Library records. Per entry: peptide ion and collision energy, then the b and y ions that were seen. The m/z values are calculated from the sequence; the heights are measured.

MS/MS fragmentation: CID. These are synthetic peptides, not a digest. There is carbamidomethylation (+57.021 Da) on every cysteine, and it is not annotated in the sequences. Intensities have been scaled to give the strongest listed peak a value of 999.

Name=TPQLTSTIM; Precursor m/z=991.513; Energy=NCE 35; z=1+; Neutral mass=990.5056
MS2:
327.166 (20) <b3>
440.250 (313) <b4>
541.298 (294) <b5>
628.330 (137) <b6>
665.354 (39) <y6>
729.378 (255) <b7>
793.412 (59) <y7>
842.462 (999) <b8>

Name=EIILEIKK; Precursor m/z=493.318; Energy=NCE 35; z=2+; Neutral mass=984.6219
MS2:
147.113 (95) <y1>
243.134 (380) <b2>
275.208 (95) <y2>
356.218 (143) <b3>
372.255 (285) <y6++>
388.292 (238) <y3>
428.797 (143) <y7++>
469.302 (48) <b4>
517.334 (523) <y4>
598.345 (95) <b5>
630.419 (714) <y5>
711.429 (95) <b6>
743.503 (999) <y6>
839.524 (95) <b7>

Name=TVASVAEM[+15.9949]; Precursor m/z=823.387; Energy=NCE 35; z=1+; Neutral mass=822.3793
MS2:
272.160 (36) <b3>
295.096 (108) <y2>
359.193 (24) <b4>
366.133 (614) <y3>
458.261 (325) <b5>
465.201 (277) <y4>
529.298 (241) <b6>
552.233 (602) <y5>
623.271 (999) <y6>
658.341 (421) <b7>

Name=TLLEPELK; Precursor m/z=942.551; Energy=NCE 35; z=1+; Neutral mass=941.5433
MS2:
328.223 (20) <b3>
389.239 (10) <y3>
457.266 (60) <b4>
486.292 (999) <y4>
554.318 (30) <b5>
615.335 (100) <y5>
683.361 (110) <b6>
728.419 (200) <y6>
796.445 (130) <b7>
841.503 (10) <y7>

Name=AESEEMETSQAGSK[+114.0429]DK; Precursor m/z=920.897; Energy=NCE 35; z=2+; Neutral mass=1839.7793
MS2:
262.140 (10) <y2>
288.119 (10) <b3>
417.162 (40) <b4>
504.278 (150) <y3>
518.257 (10) <y9++>
546.204 (80) <b5>
591.310 (230) <y4>
648.331 (899) <y5>
677.245 (110) <b6>
712.820 (90) <y12++>
719.368 (809) <y6>
777.341 (70) <y13++>
790.331 (20) <b14++>
806.287 (200) <b7>
820.857 (619) <y14++>
847.427 (310) <y7>
885.378 (70) <y15++>
907.335 (120) <b8>
934.459 (719) <y8>
994.367 (80) <b9>
1035.506 (999) <y9>
1122.426 (130) <b10>
1164.549 (679) <y10>
1193.463 (280) <b11>
1250.484 (60) <b12>
1295.590 (490) <y11>
1337.516 (40) <b13>
1424.632 (180) <y12>
1553.675 (10) <y13>
1579.654 (70) <b14>
1640.707 (30) <y14>
1694.681 (80) <b15>

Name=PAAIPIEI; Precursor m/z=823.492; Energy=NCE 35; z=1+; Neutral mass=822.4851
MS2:
240.134 (20) <b3>
261.145 (30) <y2>
353.218 (110) <b4>
450.271 (40) <b5>
471.281 (999) <y4>
563.355 (80) <b6>
584.365 (60) <y5>
655.403 (20) <y6>
692.398 (280) <b7>

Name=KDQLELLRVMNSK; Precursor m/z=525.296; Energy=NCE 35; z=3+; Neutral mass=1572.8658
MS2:
234.145 (30) <y2>
244.129 (30) <b2>
348.188 (20) <y3>
424.245 (10) <y7++>
479.228 (20) <y4>
480.787 (170) <y8++>
485.272 (20) <b4>
498.795 (40) <b8++>
545.308 (60) <y9++>
548.330 (10) <b9++>
578.297 (20) <y5>
601.850 (130) <y10++>
614.314 (80) <b5>
665.879 (300) <y11++>
670.871 (40) <b11++>
714.387 (80) <b12++>
723.393 (999) <y12++>
727.398 (20) <b6>
734.398 (20) <y6>
847.482 (20) <y7>
960.566 (10) <y8>
1089.609 (10) <y9>

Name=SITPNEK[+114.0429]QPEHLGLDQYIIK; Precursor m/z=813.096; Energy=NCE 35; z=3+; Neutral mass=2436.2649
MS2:
302.171 (30) <b3>
600.343 (40) <y10++>
642.309 (10) <b6>
664.403 (40) <y5>
664.864 (20) <y11++>
688.334 (20) <b11++>
713.390 (999) <y12++>
744.876 (20) <b12++>
773.386 (20) <b13++>
777.420 (50) <y13++>
779.430 (40) <y6>
829.928 (20) <b14++>
884.447 (10) <b7>
887.442 (20) <b15++>
892.514 (20) <y7>
898.489 (60) <y14++>
949.535 (70) <y8>
951.471 (10) <b16++>
963.010 (40) <y15++>
1012.506 (40) <b8>
1020.031 (40) <y16++>
1062.619 (40) <y9>
1068.558 (290) <y17++>
1089.545 (20) <b18++>
1109.559 (10) <b9>
1119.082 (280) <y18++>
1146.087 (30) <b19++>
1425.774 (10) <y12>

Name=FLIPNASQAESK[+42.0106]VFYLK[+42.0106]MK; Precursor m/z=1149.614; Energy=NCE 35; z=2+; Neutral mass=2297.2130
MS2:
448.259 (30) <y3>
561.343 (30) <y4>
656.377 (10) <b6>
724.406 (60) <y5>
869.446 (20) <b15++>
871.475 (130) <y6>
925.988 (20) <b16++>
962.995 (999) <y16++>
970.543 (70) <y7>
1011.041 (30) <b17++>
1019.538 (210) <y17++>
1071.547 (30) <b10>
1076.080 (150) <y18++>
1140.649 (150) <y8>
1227.681 (80) <y9>
1328.684 (20) <b12>
1356.723 (60) <y10>
1427.760 (110) <y11>
1555.819 (20) <y12>
1574.821 (30) <b14>
1642.851 (80) <y13>
1713.888 (10) <y14>
1850.969 (20) <b16>
1924.984 (40) <y16>

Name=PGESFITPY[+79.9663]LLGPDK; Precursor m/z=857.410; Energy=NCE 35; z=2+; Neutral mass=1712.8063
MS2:
284.124 (80) <b3>
359.193 (20) <y3>
371.156 (50) <b4>
416.214 (70) <y4>
518.225 (80) <b5>
529.298 (40) <y5>
631.309 (270) <b6>
642.382 (20) <y6>
732.356 (160) <b7>
808.884 (40) <y14++>
829.409 (20) <b8>
885.412 (20) <y7>
982.465 (599) <y8>
1083.512 (999) <y9>
1185.523 (20) <b10>
1196.596 (190) <y10>
1298.607 (50) <b11>
1343.665 (60) <y11>
1355.628 (10) <b12>
1430.697 (50) <y12>
1567.708 (20) <b14>

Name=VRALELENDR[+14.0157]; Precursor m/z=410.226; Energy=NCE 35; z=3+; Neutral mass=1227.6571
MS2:
189.135 (70) <y1>
209.606 (50) <y3++>
220.653 (20) <b4++>
256.177 (80) <b2>
274.127 (160) <y4++>
285.174 (350) <b5++>
304.162 (120) <y2>
327.214 (10) <b3>
330.669 (829) <y5++>
341.716 (789) <b6++>
395.190 (50) <y6++>
418.204 (999) <y3>
440.298 (150) <b4>
463.259 (100) <b8++>
487.251 (20) <y8++>
520.772 (20) <b9++>
547.247 (679) <y4>
565.302 (10) <y9++>
569.341 (729) <b5>
660.331 (190) <y5>
682.425 (220) <b6>
811.467 (30) <b7>

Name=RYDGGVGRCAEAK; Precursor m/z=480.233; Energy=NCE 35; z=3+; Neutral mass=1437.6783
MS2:
147.113 (20) <y1>
218.150 (190) <y2>
418.230 (20) <y4>
431.220 (30) <b8++>
435.199 (140) <b3>
474.240 (60) <y9++>
502.751 (160) <y10++>
511.235 (10) <b9++>
546.754 (70) <b10++>
549.242 (40) <b5>
560.264 (10) <y11++>
578.260 (10) <y5>
611.275 (999) <b11++>
641.796 (20) <y12++>
646.794 (370) <b12++>
648.310 (60) <b6>

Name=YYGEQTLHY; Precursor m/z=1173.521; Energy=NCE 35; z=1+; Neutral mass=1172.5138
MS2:
432.224 (30) <y3>
513.198 (30) <b4>
533.272 (60) <y4>
641.257 (40) <b5>
661.330 (40) <y5>
742.304 (40) <b6>
790.373 (20) <y6>
847.394 (170) <y7>
855.388 (130) <b7>
992.447 (999) <b8>
1010.458 (140) <y8>

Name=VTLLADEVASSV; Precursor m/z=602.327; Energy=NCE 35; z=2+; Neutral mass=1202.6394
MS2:
201.123 (26) <b2>
205.118 (230) <y2>
292.150 (282) <y3>
314.207 (64) <b3>
363.187 (320) <y4>
427.292 (192) <b4>
462.256 (397) <y5>
498.329 (704) <b5>
591.298 (538) <y6>
613.356 (346) <b6>
706.325 (999) <y7>
742.398 (487) <b7>
777.362 (359) <y8>
841.467 (871) <b8>
890.447 (205) <y9>
912.504 (704) <b9>
999.536 (563) <b10>
1003.531 (64) <y10>
1086.568 (205) <b11>